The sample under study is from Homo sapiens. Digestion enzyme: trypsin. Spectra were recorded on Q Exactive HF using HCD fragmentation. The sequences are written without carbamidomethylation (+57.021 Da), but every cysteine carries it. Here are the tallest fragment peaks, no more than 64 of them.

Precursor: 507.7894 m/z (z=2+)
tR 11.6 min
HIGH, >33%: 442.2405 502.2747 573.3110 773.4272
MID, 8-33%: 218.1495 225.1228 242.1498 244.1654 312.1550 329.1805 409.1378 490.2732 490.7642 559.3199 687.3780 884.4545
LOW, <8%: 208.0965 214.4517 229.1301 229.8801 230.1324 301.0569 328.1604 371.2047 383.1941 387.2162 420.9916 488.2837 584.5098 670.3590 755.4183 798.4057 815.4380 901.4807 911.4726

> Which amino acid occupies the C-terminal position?
Residue: arginine (R).

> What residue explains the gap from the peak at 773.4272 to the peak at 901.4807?
Observed 128.0535, residue mass 128.0586, matched to glutamine (Q).

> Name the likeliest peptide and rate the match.
IQK[+72.0211]AGGNVR
Assignment confidence: very likely

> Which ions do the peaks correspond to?
502.2747	y5
573.3110	y6 +A
773.4272	y7 +K[+72.0211]
387.2162	y7^2
901.4807	y8 +Q
242.1498	b2 +IQ
884.4545	y8-17
225.1228	b2-17
328.1604	internal-GGNV
329.1805	internal-QK[+72.0211]

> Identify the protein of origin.
Integrin-linked kinase-associated serine/threonine phosphatase 2C (ILKAP, Q9H0C8), residues 271 to 279.

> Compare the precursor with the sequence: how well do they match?
Calculated m/z: 507.7882; error: +2.4 ppm.

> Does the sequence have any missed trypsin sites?
Count: 0.